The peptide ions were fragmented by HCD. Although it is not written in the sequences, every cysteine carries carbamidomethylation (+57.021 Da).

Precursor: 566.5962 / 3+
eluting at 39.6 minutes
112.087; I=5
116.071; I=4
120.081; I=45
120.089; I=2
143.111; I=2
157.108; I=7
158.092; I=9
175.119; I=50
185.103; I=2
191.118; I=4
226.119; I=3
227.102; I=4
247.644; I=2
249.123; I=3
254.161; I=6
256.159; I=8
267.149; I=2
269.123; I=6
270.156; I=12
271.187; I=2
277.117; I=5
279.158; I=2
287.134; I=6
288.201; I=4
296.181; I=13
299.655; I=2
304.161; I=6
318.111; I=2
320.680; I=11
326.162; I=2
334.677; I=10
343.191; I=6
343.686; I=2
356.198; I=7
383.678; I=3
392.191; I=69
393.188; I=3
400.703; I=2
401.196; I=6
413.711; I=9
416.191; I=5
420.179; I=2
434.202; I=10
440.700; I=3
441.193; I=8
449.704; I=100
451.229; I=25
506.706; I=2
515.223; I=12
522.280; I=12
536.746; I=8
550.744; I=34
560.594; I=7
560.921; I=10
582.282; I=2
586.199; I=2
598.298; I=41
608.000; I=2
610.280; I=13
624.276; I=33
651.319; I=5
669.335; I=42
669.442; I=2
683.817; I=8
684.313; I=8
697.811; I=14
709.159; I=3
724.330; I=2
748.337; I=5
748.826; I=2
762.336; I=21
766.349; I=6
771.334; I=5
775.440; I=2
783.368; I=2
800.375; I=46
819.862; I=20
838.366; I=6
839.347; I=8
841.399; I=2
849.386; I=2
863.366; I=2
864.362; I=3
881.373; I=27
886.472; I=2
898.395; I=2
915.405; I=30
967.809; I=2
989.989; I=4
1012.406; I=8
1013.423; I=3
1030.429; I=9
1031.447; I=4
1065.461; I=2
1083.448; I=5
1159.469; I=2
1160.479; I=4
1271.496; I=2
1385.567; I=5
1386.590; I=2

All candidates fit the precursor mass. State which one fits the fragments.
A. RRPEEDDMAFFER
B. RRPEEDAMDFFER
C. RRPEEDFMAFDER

Answer: A, RRPEEDDMAFFER. Count of matched b and y ions: 25 for A, 20 for B and 14 for C.

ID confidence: 99%
Assigned peaks:
112.087  immonium R-17
120.081  immonium F
157.108  b2^2
158.092  y1-17
175.119  y1
226.119  y3^2
227.102  int PE
249.123  int FE-28
254.161  int RP
270.156  b4^2
277.117  int FE
287.134  y2-17
296.181  b2-17
299.655  y4^2
304.161  y2
318.111  int DMA
326.162  b5-17^2
334.677  b5^2
383.678  b6-17^2
392.191  b6^2
434.202  y3-17
440.700  b7-18^2
441.193  b7-17^2
449.704  b7^2
451.229  y3
506.706  b8-17^2
515.223  b8^2
522.280  b4-17
550.744  b9^2
560.594  precursor-18^3
560.921  precursor-17^3
586.199  int PEEDD
598.298  y4
624.276  b10^2
651.319  b5-17
669.335  y5
697.811  b11^2
762.336  b12^2
766.349  b6-17
771.334  y12^2
783.368  b6
800.375  y6
849.386  precursor^2
881.373  b7-17
898.395  b7
915.405  y7
1012.406  b8-17
1030.429  y8
1083.448  b9-17
1159.469  y9
1271.496  y10-17
1385.567  y11